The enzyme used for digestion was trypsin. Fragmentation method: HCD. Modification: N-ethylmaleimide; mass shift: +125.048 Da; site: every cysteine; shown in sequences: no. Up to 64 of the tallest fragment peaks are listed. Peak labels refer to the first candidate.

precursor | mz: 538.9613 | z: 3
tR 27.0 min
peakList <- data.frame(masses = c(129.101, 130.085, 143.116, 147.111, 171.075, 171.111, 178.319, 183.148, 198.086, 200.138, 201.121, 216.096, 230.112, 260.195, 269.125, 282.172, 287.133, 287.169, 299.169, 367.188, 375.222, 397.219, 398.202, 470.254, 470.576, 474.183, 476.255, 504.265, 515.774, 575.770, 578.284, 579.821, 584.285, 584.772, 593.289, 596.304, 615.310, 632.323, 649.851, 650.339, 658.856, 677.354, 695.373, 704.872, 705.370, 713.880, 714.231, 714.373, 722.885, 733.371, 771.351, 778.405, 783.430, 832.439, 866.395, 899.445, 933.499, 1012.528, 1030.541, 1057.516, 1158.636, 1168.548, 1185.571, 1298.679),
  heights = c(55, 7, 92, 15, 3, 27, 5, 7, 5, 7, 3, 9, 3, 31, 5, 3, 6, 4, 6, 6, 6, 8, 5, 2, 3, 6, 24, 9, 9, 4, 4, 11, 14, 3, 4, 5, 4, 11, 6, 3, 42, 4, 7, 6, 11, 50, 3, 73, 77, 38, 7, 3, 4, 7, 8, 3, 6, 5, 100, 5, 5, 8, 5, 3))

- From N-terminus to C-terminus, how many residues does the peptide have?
  It contains 15 residues.

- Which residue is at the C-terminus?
  Lysine (K)

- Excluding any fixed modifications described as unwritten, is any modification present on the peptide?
  No modification to report.

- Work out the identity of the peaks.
  147.11 [y1] | 260.20 [y2] | 375.22 [y3] | 504.27 [y4] | 632.32 [y5] | 733.37 [y6] | 367.19 [y6^2] | 832.44 [y7] | 933.50 [y8] | 1030.54 [y9] | 515.77 [y9^2] | 1158.64 [y10] | 579.82 [y10^2] | 658.86 [y12^2] | 722.89 [y13^2] | 171.11 [b2] | 299.17 [b3] | 783.43 [b8] | 129.10 [y1-H2O] | 130.09 [y1-NH3] | 1012.53 [y9-H2O] | 1298.68 [y12-H2O] | 649.85 [y12-H2O^2] | 650.34 [y12-NH3^2] | 713.88 [y13-H2O^2] | 714.37 [y13-NH3^2] | 143.12 [a2] | 198.09 [internal QS-H2O] | 200.14 [internal AK] | 201.12 [internal TV] | 216.10 [internal QS] | 230.11 [internal TQ] | 269.13 [internal QSA-H2O] | 287.13 [internal QSA] | 287.17 [internal SAK] | 474.18 [internal TQED]

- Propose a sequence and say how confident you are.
  AVQSAKPTVTQEDIK
ID confidence: near certain

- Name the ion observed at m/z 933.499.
  mz=933.499; ion=y8; description=the last 8 residues (TVTQEDIK), charge 1+

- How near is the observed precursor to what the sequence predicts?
  Calc. m/z 538.9614, error -0.2 ppm.

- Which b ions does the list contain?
  b2, b3 and b8.

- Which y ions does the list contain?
  y1, y2, y3, y4, y5, y6, y7, y8, y9, y10, y12 and y13.